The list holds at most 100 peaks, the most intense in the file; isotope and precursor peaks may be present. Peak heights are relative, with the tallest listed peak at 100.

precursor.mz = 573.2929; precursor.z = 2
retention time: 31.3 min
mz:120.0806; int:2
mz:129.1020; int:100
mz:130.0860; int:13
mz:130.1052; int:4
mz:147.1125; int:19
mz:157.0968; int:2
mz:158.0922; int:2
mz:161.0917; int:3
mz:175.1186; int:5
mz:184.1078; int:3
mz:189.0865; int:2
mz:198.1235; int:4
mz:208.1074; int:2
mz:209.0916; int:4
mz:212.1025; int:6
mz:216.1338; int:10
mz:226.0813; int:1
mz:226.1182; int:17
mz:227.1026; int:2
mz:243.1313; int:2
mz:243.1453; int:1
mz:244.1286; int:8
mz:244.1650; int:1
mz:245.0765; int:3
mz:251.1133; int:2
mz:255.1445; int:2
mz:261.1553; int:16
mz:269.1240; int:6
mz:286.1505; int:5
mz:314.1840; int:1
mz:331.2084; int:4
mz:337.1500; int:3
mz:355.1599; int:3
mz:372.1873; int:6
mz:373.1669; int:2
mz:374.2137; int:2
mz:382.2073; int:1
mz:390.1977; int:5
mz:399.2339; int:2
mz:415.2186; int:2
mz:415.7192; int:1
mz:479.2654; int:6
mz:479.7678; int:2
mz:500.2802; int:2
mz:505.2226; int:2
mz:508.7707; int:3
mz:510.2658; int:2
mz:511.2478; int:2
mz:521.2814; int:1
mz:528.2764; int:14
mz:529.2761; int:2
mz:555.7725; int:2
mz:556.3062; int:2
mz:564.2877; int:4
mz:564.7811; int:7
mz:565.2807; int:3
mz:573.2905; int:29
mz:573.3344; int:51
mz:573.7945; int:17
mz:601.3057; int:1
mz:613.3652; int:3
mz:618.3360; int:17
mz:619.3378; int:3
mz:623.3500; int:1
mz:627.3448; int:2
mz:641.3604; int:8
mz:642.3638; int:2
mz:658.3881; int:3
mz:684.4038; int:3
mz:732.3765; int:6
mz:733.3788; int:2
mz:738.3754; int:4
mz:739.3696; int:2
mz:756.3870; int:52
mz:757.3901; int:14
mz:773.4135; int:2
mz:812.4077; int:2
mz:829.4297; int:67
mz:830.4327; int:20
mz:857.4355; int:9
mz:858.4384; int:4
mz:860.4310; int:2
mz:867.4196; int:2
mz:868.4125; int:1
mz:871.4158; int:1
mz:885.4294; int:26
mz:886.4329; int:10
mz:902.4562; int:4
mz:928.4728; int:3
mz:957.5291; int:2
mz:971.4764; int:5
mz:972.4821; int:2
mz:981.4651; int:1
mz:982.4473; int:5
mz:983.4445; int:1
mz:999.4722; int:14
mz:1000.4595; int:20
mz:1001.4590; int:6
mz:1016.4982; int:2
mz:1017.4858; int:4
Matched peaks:
147.1125: y1 +K
261.1553: y2 +N
390.1977: y3 +E
505.2226: y4 +D
860.4310: y7 +IEL
508.7707: y8++ +R
286.1505: b2 +ER
399.2339: b3 +I
528.2764: b4 +E
641.3604: b5 +L
756.3870: b6 +D
885.4294: b7 +E
999.4722: b8 +N
129.1020: y1-H2O
130.0860: y1-NH3
243.1453: y2-H2O
244.1286: y2-NH3
372.1873: y3-H2O
373.1669: y3-NH3
269.1240: b2-NH3
382.2073: b3-NH3
510.2658: b4-H2O
511.2478: b4-NH3
623.3500: b5-H2O
738.3754: b6-H2O
867.4196: b7-H2O
981.4651: b8-H2O
982.4473: b8-NH3
500.2802: a4
613.3652: a5
857.4355: a7
971.4764: a8
564.2877: precursor-H2O++
564.7811: precursor-NH3++
573.2905: precursor++
130.1052: y1-H2O isotope
529.2761: b4 isotope
565.2807: precursor-NH3++ isotope
573.7945: precursor++ isotope
642.3638: b5 isotope
757.3901: b6 isotope
858.4384: a7 isotope
886.4329: b7 isotope
972.4821: a8 isotope
983.4445: b8-NH3 isotope
ID: ERIELDENK (99%)
Modifications: none | Elemental formula: C47H80N14O19 | Calculated monoisotopic mass: 1144.5724 Da | Precursor mass error: -1.0 ppm | Cleavages seen: 8 of 8 | From protein: U3 small nucleolar ribonucleoprotein protein MPP10 (MARPO_0077s0037, A0A2R6WLH2) | Position in protein: 414-422 | Protein's organism: Marchantia polymorpha | Neutral mass: 1144.571 Da

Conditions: Taxonomy: Marchantia polymorpha. The sample was digested using trypsin. The instrument in this experiment was Orbitrap Exploris 480; ions were fragmented by HCD.